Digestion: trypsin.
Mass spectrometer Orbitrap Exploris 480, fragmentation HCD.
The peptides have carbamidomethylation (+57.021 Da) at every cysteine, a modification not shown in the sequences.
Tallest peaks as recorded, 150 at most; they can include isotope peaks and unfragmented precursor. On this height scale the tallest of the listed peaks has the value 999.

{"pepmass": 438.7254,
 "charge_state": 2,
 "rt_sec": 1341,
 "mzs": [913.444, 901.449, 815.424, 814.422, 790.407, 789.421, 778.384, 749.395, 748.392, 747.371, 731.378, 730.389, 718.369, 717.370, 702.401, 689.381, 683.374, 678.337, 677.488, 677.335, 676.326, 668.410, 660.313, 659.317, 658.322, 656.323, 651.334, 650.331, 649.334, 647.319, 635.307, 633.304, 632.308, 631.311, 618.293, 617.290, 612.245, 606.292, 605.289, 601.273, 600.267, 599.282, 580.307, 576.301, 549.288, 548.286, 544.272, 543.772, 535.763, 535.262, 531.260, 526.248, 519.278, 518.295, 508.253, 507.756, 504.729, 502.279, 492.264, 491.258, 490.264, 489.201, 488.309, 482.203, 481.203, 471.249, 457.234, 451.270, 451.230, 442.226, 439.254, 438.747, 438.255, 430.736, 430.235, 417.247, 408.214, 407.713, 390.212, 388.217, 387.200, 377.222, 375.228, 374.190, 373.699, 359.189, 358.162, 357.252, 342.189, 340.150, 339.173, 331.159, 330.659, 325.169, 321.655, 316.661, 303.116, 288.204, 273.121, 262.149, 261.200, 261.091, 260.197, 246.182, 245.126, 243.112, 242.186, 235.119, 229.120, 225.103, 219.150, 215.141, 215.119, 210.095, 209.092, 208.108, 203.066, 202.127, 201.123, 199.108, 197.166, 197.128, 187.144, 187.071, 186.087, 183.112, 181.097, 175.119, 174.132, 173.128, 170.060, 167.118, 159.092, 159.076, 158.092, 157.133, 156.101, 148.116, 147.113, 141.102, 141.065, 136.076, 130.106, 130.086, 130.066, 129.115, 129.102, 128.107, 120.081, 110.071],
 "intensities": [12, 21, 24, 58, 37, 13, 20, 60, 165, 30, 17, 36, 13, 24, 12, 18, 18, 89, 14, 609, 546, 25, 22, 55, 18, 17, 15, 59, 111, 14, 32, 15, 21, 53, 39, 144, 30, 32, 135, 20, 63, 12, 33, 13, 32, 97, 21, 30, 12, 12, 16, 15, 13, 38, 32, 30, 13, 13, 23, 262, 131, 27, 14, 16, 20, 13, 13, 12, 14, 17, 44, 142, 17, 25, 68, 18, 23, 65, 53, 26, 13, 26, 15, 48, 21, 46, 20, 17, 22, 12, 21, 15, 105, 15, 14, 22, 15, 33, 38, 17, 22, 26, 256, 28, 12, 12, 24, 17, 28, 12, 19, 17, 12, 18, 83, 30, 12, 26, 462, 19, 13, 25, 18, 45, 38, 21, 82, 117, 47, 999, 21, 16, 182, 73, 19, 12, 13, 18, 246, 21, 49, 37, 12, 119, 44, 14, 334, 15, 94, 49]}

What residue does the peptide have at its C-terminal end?
Residue: arginine (R).

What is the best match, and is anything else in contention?
SLADSLDR 95%

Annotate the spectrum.
129.115 is R immonium, 158.092 is y1-NH3, 173.128 is a2, 174.132 is a2 isotope, 175.119 is y1, 183.112 is b2-H2O, 201.123 is b2, 202.127 is b2 isotope, 273.121 is y2-NH3, 490.264 is y4, 605.289 is y5, 606.292 is y5 isotope, 658.322 is y6-H2O, 676.326 is y6
Likely interfering peptide: DIANSPHELYR/3 at m/z 438.89, with 229.120 is b2, 451.270 is y3, 580.307 is y4, 717.370 is y5, 814.422 is y6, 901.449 is y7